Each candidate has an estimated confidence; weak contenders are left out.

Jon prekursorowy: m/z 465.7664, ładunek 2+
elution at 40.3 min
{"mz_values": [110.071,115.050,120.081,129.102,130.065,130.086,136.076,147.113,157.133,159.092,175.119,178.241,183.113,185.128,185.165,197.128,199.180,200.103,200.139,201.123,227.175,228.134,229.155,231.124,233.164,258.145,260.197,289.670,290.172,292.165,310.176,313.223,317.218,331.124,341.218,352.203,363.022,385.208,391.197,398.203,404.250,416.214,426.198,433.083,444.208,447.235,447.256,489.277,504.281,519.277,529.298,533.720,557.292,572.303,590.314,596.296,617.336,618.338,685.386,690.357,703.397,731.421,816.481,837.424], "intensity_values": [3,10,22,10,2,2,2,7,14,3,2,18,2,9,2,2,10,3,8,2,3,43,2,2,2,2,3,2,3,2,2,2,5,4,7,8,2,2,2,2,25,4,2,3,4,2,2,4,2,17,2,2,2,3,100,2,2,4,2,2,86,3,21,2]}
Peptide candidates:
1. (+43.01)-ALIADSGLK, 80%
Observed mass: 929.518 Da
Peak identities:
147.113	y1
260.197	y2
317.218	y3
404.250	y4
519.277	y5
590.314	y6
703.397	y7
352.203	y7 2+
816.481	y8
115.050	b1
228.134	b2
341.218	b3
129.102	y1-H2O
130.086	y1-NH3
572.303	y6-H2O
685.386	y7-H2O
200.139	a2
313.223	a3
157.133	internal IA-CO
185.128	internal IA
199.180	internal LI-CO
227.175	internal LI
258.145	internal SGL
331.124	internal ADSG

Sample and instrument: The sample under study is from Homo sapiens. The sample: material: post mortem brain cortex. Digestion: trypsin. Spectra from Orbitrap Fusion Lumos, fragmentation method HCD.